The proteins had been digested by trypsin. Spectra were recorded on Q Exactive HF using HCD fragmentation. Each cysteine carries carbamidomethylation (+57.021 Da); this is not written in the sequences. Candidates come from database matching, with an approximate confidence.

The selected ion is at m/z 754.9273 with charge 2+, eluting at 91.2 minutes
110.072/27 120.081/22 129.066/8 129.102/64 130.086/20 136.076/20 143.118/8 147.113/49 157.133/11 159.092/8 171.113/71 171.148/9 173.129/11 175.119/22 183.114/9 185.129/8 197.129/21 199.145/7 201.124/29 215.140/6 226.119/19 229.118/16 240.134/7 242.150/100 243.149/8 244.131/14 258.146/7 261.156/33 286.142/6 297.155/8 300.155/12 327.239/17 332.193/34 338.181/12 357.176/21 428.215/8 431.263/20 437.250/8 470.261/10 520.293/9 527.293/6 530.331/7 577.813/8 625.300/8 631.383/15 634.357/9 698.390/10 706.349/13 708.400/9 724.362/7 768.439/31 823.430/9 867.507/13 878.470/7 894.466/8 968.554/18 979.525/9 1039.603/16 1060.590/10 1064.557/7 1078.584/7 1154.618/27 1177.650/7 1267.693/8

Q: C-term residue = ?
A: K (lysine).

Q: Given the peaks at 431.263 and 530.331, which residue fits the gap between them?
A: For a gap of 99.068, the match is valine (V), with residue mass 99.068.

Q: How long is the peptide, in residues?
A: Length: 15 residues.

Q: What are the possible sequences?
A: LGALDATVHTVVANK
Assignment confidence: 99%
Could also be: none close

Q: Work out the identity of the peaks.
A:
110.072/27[H immonium] 120.081/22[unknown] 129.066/8[GA internal] 129.102/64[y1-H2O] 130.086/20[y1-NH3] 136.076/20[unknown] 143.118/8[a2] 147.113/49[y1] 157.133/11[AL-CO internal] 159.092/8[unknown] 171.113/71[b2] 171.148/9[VV-CO internal] 173.129/11[TV-CO internal] 175.119/22[unknown] 183.114/9[TV-H2O internal] 185.129/8[AL internal] 197.129/21[unknown] 199.145/7[VV internal] 201.124/29[TV internal] 215.140/6[unknown] 226.119/19[unknown] 229.118/16[LD internal] 240.134/7[unknown] 242.150/100[b3] 243.149/8[unknown] 244.131/14[y2-NH3] 258.146/7[unknown] 261.156/33[y2] 286.142/6[unknown] 297.155/8[unknown] 300.155/12[ALD internal] 327.239/17[unknown] 332.193/34[y3] 338.181/12[TVH internal] 357.176/21[GALD internal] 428.215/8[unknown] 431.263/20[y4] 437.250/8[VHTV internal] 470.261/10[b5] 520.293/9[y10++] 527.293/6[unknown] 530.331/7[y5] 577.813/8[y11++] 625.300/8[unknown] 631.383/15[y6] 634.357/9[y12++] 698.390/10[y14++] 706.349/13[unknown] 708.400/9[unknown] 724.362/7[unknown] 768.439/31[y7] 823.430/9[unknown] 867.507/13[y8] 878.470/7[b9] 894.466/8[unknown] 968.554/18[y9] 979.525/9[b10] 1039.603/16[y10] 1060.590/10[b11-H2O] 1064.557/7[unknown] 1078.584/7[b11] 1154.618/27[y11] 1177.650/7[b12] 1267.693/8[y12]

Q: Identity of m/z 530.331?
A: The ion y5 accounts for m/z 530.331: the last 5 residues (VVANK), charge 1+.

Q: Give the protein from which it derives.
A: Protein disulfide-isomerase A6 homolog (pdi-6, Q11067, Caenorhabditis elegans), residues 217 to 231.